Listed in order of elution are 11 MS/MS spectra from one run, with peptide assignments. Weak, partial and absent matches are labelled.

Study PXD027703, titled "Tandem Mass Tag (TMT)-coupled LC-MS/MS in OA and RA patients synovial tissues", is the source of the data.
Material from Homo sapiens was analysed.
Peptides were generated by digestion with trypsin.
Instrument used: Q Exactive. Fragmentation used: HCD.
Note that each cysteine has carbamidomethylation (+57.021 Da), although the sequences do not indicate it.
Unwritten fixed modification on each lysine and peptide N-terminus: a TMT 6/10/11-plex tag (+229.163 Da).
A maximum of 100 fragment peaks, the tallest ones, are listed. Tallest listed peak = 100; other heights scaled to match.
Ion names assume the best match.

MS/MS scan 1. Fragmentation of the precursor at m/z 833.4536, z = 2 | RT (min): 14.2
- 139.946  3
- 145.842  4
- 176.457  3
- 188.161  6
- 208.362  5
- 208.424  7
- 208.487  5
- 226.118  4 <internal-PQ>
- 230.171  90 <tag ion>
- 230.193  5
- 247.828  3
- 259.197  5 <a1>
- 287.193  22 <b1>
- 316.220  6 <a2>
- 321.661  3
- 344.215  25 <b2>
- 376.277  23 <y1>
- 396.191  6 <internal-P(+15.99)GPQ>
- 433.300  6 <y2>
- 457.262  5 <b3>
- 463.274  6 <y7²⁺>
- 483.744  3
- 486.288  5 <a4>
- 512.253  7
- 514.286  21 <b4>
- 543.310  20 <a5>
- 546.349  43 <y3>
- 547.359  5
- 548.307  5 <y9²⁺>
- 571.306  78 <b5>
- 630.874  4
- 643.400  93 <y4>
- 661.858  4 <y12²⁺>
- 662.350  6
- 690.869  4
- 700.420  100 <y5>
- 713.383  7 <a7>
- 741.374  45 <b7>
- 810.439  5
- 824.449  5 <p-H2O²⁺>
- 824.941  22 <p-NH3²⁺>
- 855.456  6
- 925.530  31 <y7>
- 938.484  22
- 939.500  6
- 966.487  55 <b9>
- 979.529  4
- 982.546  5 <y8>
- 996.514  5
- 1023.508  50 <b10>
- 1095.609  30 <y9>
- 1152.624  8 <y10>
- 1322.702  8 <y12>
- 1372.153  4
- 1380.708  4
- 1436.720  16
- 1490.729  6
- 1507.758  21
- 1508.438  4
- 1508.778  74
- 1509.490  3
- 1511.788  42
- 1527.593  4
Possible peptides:
1. GGP(+15.99)GGP(+15.99)GPQGPP(+15.99)GK (moderate)

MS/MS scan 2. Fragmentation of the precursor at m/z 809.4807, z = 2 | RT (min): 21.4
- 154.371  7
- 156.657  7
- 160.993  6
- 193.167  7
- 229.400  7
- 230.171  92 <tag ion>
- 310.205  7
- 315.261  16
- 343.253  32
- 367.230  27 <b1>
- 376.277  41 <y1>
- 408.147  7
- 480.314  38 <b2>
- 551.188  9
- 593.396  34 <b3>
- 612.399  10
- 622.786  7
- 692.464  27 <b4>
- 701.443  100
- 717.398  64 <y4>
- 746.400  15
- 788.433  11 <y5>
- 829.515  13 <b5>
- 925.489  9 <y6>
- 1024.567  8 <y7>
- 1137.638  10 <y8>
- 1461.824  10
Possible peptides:
1. HLLVHAPEDK selected as M+1 (very high)

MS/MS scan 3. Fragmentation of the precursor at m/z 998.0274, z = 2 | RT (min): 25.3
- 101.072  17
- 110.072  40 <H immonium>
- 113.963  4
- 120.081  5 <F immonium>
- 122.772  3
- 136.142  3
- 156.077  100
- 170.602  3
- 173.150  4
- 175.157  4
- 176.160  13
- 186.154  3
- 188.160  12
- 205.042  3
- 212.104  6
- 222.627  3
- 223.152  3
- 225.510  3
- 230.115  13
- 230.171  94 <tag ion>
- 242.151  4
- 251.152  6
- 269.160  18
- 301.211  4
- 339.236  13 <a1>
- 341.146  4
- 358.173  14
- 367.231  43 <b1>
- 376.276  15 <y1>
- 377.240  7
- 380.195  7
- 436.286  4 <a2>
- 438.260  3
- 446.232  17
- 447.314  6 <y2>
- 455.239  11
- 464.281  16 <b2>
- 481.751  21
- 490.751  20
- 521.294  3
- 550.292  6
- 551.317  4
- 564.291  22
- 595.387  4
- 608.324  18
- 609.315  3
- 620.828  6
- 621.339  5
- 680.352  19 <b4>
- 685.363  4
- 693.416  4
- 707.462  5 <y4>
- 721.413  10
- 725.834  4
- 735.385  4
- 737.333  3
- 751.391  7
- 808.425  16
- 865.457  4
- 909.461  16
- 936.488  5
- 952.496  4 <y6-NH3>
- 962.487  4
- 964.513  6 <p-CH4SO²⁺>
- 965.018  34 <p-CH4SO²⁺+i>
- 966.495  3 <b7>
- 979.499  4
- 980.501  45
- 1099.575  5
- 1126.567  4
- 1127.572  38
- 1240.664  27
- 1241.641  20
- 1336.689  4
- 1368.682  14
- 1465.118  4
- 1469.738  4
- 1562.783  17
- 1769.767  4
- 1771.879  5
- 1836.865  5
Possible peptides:
1. HPESNTAGM(+15.99)DIFAK selected as M+3 (low)

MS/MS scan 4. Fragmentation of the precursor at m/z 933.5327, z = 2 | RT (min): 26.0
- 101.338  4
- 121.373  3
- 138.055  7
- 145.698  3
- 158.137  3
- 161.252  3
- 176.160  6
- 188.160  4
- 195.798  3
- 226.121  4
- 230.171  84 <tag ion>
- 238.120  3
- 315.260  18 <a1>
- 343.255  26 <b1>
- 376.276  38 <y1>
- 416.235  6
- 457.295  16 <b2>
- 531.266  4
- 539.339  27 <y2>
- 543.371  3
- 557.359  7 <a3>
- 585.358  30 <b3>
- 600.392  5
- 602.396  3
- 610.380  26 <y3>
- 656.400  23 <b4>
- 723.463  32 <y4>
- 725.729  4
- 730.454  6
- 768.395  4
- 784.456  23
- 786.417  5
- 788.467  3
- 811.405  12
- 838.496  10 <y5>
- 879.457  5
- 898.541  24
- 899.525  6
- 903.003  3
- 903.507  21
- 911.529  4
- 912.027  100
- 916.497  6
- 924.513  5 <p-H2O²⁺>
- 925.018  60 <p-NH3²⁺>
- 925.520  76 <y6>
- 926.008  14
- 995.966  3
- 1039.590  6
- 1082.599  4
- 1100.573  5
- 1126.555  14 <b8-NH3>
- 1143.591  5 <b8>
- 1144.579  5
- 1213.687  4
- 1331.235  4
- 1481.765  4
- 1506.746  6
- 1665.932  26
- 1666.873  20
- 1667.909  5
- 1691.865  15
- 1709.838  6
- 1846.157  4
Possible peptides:
1. INQAQ(+0.98)RSDIAYK (high)

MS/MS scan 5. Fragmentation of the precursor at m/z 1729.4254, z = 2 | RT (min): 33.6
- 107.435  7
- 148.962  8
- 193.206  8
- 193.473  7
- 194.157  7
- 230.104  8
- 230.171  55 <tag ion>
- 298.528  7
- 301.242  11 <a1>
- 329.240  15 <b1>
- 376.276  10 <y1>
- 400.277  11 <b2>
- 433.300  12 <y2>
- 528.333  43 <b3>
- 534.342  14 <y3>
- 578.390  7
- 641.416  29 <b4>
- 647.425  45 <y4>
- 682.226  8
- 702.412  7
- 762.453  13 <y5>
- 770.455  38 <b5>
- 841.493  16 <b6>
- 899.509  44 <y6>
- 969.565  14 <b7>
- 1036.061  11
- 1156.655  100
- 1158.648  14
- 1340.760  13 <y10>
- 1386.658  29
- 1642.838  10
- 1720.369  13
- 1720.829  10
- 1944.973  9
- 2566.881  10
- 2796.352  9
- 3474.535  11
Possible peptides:
1. VAQLEAQCQEPCKDTVQIHDITGK selected as M+2 (very high)

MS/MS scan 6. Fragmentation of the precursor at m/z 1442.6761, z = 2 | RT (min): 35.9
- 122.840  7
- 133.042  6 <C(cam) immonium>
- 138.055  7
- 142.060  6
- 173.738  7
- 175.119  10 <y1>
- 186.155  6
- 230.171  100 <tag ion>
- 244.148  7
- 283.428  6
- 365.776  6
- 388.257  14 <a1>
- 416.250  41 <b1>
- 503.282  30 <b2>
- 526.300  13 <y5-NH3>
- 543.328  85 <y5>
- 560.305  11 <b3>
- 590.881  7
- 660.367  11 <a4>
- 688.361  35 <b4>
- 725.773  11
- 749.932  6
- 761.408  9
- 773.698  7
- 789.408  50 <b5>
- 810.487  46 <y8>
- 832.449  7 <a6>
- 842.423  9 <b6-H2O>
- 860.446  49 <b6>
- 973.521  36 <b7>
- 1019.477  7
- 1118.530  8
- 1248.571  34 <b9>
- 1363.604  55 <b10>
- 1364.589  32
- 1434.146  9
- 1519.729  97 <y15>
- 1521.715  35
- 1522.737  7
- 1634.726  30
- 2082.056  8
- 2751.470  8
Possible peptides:
1. WSGQTAICDN(+0.98)GAGYCSNPGIPIGTR selected as M+2 (high)

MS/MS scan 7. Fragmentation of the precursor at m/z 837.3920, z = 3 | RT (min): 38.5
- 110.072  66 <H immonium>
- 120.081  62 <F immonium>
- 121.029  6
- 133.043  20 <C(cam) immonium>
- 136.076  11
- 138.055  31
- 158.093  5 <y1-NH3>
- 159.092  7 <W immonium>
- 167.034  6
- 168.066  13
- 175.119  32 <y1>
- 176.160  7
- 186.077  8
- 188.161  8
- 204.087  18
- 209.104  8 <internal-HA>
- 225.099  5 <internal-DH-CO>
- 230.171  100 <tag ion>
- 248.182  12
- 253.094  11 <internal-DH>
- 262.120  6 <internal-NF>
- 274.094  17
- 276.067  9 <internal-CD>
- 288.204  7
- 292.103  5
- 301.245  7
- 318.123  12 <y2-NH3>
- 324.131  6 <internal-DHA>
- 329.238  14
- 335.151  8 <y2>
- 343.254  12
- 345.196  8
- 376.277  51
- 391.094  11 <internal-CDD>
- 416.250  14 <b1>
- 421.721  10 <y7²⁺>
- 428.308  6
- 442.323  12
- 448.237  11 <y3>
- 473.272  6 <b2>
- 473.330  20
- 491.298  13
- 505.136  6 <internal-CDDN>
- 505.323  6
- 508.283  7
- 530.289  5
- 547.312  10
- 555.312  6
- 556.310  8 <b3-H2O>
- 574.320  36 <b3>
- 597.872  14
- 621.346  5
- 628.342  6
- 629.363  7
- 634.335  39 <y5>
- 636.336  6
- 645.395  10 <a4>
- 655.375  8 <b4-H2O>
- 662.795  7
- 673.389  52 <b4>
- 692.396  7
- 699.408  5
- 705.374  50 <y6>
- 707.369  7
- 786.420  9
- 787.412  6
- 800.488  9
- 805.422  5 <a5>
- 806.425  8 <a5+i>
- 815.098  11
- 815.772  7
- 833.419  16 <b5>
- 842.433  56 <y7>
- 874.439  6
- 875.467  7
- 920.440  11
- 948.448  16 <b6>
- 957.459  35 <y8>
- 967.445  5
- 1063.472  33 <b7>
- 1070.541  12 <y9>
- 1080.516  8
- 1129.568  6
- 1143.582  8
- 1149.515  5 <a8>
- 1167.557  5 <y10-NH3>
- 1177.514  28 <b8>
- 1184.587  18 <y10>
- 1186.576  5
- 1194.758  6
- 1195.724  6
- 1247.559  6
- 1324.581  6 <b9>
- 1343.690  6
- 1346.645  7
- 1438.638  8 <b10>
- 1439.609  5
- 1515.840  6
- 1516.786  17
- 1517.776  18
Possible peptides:
1. WGTVCDDNFNIDHASVICR selected as M+2 (very high)

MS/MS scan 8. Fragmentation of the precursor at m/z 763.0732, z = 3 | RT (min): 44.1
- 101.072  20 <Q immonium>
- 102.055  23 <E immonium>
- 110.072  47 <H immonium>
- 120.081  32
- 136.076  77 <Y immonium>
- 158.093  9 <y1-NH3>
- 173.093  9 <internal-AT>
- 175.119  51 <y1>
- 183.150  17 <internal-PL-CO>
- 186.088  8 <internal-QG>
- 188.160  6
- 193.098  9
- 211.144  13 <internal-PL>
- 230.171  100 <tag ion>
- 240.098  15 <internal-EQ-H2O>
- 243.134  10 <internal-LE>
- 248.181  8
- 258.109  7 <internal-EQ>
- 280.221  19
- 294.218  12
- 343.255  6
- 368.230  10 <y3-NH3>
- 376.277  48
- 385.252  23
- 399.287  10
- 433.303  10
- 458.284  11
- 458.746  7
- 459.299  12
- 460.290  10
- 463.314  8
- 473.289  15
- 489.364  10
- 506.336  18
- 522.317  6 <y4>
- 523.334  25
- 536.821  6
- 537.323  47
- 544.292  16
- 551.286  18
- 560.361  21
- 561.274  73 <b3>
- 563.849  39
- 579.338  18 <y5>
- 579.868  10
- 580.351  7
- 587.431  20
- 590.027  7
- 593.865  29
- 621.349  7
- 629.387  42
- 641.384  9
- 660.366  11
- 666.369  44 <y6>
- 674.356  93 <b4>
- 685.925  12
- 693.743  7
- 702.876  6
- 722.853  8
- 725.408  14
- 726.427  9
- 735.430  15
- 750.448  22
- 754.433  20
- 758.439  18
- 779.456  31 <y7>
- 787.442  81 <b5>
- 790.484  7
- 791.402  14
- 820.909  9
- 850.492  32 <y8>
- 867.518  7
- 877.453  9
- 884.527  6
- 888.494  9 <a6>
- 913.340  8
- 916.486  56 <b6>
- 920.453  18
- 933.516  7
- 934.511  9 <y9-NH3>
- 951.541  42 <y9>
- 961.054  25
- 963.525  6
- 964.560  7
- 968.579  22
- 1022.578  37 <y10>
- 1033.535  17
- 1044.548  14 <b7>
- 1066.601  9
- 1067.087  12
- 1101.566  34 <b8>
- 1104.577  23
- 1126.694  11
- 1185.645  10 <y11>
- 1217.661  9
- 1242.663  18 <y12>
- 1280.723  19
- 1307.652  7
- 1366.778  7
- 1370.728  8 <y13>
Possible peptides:
1. SEDLLEQGYATALSGHPLR selected as M+1 (very high)

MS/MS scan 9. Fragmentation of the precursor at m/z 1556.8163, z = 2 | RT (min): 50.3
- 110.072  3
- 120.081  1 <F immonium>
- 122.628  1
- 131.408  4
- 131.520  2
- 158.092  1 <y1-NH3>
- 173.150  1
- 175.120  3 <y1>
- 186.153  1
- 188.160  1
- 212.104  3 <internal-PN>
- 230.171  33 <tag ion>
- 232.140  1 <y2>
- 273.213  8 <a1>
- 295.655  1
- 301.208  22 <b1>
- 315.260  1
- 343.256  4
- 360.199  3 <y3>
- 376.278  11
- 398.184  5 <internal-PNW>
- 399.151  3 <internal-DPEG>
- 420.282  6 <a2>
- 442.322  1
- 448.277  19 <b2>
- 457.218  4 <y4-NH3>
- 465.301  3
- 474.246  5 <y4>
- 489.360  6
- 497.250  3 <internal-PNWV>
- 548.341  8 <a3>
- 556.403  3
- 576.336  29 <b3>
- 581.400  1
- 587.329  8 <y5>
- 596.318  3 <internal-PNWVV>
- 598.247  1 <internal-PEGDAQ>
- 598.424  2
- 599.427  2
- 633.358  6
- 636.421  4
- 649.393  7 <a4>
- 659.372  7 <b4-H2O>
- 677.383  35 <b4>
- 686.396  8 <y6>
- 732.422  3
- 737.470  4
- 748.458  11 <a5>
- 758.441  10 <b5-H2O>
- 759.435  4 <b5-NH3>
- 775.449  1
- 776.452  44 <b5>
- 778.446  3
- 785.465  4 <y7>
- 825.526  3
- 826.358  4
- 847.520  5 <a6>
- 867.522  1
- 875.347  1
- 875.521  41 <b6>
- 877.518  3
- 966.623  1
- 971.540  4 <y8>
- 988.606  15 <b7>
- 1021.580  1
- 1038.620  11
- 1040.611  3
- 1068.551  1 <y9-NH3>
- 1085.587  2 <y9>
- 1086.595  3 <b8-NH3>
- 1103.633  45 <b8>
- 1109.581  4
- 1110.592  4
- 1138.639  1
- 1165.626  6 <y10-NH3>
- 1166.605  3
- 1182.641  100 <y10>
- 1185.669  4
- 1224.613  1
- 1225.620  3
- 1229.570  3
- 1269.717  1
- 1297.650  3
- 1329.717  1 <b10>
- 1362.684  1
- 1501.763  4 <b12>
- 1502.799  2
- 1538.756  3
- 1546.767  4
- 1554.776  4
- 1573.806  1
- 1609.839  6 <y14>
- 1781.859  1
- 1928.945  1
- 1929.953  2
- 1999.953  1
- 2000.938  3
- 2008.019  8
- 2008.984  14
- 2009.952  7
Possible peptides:
1. AFQTVVLDPEGDAQIDPNWVVLNQGR selected as M+2 (high)

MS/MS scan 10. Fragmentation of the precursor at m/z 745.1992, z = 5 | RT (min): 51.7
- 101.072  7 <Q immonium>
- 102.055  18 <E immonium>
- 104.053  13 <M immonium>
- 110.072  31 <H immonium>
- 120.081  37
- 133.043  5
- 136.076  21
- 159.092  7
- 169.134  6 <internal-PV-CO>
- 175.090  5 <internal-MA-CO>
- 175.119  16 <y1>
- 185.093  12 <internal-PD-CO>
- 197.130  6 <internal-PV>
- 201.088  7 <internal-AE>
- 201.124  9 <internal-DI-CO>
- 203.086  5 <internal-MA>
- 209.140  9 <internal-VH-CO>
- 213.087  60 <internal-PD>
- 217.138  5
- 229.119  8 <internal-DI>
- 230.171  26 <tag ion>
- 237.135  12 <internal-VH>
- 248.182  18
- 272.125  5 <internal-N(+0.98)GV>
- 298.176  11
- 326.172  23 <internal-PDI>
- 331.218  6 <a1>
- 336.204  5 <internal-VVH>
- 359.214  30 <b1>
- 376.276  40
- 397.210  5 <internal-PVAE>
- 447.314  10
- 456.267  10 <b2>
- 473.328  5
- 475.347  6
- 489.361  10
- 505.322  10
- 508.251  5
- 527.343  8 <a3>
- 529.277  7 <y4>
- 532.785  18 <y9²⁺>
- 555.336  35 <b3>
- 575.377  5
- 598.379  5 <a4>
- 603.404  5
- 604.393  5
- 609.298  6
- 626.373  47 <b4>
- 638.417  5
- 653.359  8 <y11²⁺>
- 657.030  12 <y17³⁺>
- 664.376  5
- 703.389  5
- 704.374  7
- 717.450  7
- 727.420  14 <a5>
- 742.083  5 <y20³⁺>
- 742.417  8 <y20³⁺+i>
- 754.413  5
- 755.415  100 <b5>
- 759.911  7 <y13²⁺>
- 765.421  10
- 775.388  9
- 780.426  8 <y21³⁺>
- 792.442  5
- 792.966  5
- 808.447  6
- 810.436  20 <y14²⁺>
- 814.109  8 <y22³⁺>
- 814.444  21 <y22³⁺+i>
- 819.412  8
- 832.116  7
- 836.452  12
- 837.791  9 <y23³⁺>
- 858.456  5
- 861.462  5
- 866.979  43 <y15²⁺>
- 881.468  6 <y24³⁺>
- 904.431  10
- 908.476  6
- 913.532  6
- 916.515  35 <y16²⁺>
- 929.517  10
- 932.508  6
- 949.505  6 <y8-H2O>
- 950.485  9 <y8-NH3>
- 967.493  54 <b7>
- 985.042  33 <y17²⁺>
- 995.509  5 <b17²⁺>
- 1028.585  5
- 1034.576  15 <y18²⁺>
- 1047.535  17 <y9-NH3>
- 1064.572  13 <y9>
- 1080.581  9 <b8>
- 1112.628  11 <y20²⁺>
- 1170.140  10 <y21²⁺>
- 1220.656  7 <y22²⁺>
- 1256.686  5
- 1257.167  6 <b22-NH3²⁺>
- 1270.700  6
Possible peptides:
1. EPVAEPDIMATN(+0.98)GVVHVITNVLQPPANRPQER (high)

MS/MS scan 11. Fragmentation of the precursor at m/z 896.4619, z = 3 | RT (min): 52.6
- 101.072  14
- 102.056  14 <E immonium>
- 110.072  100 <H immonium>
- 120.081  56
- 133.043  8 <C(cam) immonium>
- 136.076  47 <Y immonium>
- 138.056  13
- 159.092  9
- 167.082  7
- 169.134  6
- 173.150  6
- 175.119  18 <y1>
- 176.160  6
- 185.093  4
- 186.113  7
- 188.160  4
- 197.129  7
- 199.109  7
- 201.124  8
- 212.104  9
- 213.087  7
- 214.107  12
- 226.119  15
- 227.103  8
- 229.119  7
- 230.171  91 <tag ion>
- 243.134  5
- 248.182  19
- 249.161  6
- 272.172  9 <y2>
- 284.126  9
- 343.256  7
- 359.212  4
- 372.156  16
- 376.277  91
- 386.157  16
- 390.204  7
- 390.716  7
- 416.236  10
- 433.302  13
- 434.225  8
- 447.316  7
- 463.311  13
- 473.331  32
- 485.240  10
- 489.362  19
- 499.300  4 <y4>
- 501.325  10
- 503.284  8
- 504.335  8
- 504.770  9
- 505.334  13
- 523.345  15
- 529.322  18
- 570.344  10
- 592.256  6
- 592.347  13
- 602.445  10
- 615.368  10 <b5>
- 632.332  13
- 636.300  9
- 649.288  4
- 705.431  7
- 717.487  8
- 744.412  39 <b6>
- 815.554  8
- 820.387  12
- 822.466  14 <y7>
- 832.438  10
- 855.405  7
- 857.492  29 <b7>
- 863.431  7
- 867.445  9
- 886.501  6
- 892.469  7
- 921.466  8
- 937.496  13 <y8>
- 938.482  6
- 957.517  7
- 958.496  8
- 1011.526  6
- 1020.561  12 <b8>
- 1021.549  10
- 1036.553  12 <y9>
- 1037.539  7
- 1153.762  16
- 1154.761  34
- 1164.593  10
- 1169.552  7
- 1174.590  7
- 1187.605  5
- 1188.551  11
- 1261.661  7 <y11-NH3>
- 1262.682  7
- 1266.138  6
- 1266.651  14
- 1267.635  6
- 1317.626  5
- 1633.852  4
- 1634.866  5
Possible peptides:
1. GAGSLELYLDCIQ(+0.98)VDSVHNLPR selected as M+1 (low)
2. GAGSLELYLDCIQVDSVHNLPR selected as M+2 (very low)
Deamidation and a 13C precursor both add about 1 Da.